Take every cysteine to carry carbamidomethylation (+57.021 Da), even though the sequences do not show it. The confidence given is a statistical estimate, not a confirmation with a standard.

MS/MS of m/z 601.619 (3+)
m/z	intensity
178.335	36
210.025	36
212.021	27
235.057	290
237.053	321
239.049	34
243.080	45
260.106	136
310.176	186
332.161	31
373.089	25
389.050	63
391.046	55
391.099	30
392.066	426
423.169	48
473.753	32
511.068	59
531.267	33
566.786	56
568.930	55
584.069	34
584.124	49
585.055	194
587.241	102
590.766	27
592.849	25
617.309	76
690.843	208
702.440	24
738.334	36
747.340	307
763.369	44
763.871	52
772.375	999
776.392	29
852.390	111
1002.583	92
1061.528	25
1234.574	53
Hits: {"VCYFTAN[+0.9840]GITHIDYK": "99%"}
Calculated mass: 1801.8345 Da; Explained intensity: 53%; Protein match: Small ribosomal subunit protein bS18 (rpsR, P66467); Stretches of unproven order: G8-I9, T10-D13, Y14-K15
Fragment matches:
b2	260.11
y2	310.18
b3	423.17
y8^2	473.75
y9^2	531.27
y10^2	566.79
y11^2	617.31
y12^2	690.84
b13-18^2	738.33
b13^2	747.34
y13-18^2	763.37
y13-18^2 13C	763.87
y13^2	772.38
y6	776.39
y14^2	852.39
y9	1061.53

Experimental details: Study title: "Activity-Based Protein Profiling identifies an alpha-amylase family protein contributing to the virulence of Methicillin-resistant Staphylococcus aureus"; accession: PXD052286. Sample origin: Staphylococcus aureus. The sample: strain: USA300 JE2; material: cells; medium: tryptic soy agar with 100 mM MgCl2; time: 24 h growth; extract: streptavidin enrichment of probe-labelled proteins. Proteins were digested with trypsin. Note that the data were acquired on LTQ Orbitrap with CID fragmentation.